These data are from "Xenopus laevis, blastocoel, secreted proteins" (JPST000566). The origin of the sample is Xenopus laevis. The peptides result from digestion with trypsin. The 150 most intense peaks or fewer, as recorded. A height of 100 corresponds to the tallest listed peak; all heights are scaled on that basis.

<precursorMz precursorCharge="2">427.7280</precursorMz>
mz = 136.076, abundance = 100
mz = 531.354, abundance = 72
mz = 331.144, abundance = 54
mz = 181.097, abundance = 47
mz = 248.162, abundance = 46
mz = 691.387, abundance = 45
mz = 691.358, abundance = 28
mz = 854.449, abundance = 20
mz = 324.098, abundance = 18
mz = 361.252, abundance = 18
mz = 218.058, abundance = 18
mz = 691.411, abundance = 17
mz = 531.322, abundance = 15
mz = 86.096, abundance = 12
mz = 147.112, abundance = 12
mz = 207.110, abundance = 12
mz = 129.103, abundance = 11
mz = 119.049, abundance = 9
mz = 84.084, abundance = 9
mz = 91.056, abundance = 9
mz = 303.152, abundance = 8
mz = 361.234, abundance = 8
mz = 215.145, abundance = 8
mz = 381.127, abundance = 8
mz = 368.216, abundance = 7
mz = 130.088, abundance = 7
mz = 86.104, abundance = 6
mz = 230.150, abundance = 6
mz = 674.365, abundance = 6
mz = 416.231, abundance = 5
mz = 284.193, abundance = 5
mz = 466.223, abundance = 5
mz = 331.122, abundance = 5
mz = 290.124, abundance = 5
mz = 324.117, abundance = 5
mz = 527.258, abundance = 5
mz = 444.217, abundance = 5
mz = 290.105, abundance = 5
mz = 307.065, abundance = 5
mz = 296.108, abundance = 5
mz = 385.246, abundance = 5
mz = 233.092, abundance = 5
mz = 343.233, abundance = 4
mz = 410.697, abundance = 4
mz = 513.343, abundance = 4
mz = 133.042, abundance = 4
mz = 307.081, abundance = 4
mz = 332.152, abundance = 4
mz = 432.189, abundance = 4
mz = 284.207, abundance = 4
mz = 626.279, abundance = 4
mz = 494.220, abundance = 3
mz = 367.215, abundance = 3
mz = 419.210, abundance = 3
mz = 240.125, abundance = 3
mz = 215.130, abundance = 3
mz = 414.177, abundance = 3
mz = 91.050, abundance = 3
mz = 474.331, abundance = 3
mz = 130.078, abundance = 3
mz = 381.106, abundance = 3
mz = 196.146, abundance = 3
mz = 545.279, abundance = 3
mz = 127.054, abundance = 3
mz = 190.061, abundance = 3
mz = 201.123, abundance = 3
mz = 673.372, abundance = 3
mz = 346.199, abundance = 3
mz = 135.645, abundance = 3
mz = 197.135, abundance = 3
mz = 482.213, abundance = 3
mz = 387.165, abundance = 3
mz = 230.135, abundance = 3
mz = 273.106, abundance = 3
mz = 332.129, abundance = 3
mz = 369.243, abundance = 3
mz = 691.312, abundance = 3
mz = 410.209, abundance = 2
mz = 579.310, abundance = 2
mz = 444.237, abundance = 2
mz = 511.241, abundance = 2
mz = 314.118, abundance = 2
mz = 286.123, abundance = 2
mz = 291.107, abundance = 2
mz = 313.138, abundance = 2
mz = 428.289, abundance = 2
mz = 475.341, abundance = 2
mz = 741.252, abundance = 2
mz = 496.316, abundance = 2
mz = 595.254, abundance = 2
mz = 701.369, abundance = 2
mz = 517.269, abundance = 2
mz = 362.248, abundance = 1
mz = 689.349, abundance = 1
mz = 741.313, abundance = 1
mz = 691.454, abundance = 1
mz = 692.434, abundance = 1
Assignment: YC(+57.02)GIITK, 0.99
Chemical formula: C38H63N9O11S
Bond coverage: 6 of 6
Precursor neutral mass: 853.441 Da
Residues whose order the peaks leave open: none
Fragment assignments: y1 = 147.112, y2 = 248.162, y3 = 361.252, y4 = 474.331, y5 = 531.354, y6 = 691.387, y6++ = 346.199, b2 = 324.098, b3 = 381.127, b4 = 494.220, y1-H2O = 129.103, y1-NH3 = 130.088, y2-H2O = 230.150, y3-H2O = 343.233, y5-H2O = 513.343, y6-H2O = 673.372, y6-NH3 = 674.365, a2 = 296.108, p-NH3++ = 419.210, p = 854.449, int IT = 215.145, int C(+57.02)G = 218.058, int C(+57.02)GI = 331.144, int GIIT = 385.246, int C(+57.02)GII = 444.237, imm. K-NH3 = 84.084, imm. L/I = 86.096, imm. C(cam) = 133.042, imm. Y = 136.076, int C(+57.02)GI M+1 = 332.152